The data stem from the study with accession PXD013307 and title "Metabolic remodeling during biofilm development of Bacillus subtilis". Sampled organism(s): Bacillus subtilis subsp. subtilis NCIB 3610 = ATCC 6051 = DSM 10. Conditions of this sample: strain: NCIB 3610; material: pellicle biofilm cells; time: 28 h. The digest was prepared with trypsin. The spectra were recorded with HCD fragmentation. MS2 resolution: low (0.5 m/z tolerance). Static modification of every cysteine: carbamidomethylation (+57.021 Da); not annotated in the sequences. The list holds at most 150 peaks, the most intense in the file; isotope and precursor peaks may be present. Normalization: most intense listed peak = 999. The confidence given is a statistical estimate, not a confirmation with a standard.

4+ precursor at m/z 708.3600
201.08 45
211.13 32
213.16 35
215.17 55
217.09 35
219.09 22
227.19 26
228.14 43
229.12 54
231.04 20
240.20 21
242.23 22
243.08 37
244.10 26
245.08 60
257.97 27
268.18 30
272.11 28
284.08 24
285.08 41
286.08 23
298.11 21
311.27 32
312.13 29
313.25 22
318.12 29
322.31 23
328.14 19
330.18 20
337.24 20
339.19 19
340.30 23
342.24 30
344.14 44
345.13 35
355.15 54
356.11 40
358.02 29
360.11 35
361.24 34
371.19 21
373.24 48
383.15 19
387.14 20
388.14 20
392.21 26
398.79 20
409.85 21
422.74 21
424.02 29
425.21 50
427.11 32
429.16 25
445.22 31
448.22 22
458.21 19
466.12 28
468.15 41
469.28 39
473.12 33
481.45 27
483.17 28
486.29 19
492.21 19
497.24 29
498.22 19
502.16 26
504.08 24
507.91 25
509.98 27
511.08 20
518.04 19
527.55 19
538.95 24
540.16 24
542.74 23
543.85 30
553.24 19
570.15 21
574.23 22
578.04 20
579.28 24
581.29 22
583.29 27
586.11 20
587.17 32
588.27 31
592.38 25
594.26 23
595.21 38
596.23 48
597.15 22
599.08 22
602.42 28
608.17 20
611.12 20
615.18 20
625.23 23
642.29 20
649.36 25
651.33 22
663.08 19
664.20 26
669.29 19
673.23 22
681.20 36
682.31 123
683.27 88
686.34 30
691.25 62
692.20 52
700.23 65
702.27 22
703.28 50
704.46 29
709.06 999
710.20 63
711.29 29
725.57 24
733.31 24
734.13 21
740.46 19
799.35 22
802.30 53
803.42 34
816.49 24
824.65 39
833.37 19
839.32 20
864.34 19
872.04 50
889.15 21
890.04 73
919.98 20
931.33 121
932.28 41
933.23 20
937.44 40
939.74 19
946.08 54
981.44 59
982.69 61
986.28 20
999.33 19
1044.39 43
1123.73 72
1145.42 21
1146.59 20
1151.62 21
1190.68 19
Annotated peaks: y3 at 425.21, y5 at 595.21, y6 at 682.31, y10 at 1151.62, y14^2 at 824.65, y17^2 at 981.44, b2 at 229.12, b3 at 344.14, b4 at 473.12, b5 at 586.11, a2 at 201.08
Top candidate: LDDEIGNLALEIDHMNQNISGILHR (probable, 90%)
Modifications: none
Chemical formula: C120H196N36O41S
Calculated monoisotopic mass: 2829.4079 Da
Precursor mass error: +1.0 ppm
Explained intensity: 9%
From protein: HTH-type transcriptional regulator CueR (cueR, O07586)
Location: 87-111
Measured neutral mass: 2829.411 Da